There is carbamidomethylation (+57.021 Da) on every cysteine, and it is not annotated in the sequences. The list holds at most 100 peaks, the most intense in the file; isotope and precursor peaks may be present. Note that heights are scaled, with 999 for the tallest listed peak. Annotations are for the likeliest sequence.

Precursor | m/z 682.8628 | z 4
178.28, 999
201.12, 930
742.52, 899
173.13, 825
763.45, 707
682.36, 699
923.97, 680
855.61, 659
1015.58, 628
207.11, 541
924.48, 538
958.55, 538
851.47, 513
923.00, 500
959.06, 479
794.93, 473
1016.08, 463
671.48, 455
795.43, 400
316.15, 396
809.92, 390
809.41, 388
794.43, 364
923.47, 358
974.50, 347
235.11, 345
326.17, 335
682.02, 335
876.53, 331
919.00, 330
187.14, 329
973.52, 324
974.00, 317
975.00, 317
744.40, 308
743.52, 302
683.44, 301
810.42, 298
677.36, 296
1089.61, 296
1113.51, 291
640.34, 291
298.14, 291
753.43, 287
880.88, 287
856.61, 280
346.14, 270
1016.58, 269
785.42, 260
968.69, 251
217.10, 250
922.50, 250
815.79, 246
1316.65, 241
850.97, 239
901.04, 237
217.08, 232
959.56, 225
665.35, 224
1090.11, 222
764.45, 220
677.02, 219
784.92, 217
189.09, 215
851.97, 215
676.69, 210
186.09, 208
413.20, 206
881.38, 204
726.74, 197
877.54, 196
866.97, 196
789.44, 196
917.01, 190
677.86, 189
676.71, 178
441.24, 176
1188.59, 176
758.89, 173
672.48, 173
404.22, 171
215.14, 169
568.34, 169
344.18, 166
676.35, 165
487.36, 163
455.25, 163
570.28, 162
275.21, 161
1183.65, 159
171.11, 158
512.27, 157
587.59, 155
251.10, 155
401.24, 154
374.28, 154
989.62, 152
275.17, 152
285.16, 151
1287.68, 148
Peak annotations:
  742.52 y7
  855.61 y8
  1015.58 y17^2
  207.11 a2
  958.55 y16^2
  959.06 y16^2 M+1
  1016.08 y17^2 M+1
  671.48 y6
  235.11 b2
  743.52 y7 M+1
  880.88 b14^2
  856.61 y8 M+1
  346.14 b3-18
  1016.58 y17^2 M+2
  968.69 y9
  217.10 b2-18
  901.04 y15^2
  959.56 y16^2 M+2
  881.38 b14^2 M+1
  672.48 y6 M+1
  487.36 y4
  275.21 y2
  374.28 y3
Candidates, best first:
1. FSESTFNDYQREQQLLAAIIVKK - secure
Modifications: none
Error: -0.4 ppm
Residues the ladder does not order: F1-S2, E3-F6, Y9-Q14, A18-I19

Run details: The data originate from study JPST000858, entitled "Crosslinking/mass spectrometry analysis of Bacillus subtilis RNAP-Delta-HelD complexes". Sulfo-SDA photo-crosslinking, SDS-PAGE band excision, in-gel digestion, StageTip desalting; 10% injected directly, 90% SEC-fractionated (Superdex Peptide); C18 nanoLC, Orbitrap Fusion Lumos DDA, HCD, charge 3-7+. Sample details: organism: Bacillus subtilis; material: purified RNA polymerase complex; genotype: RNAP from helD and rpoE (delta) deletion strain; treatment: delta and HelD added; extract: SEC-enriched crosslinked peptides; fraction: SEC fraction 7. The peptides result from digestion with trypsin. Spectrometer: Orbitrap Fusion Lumos.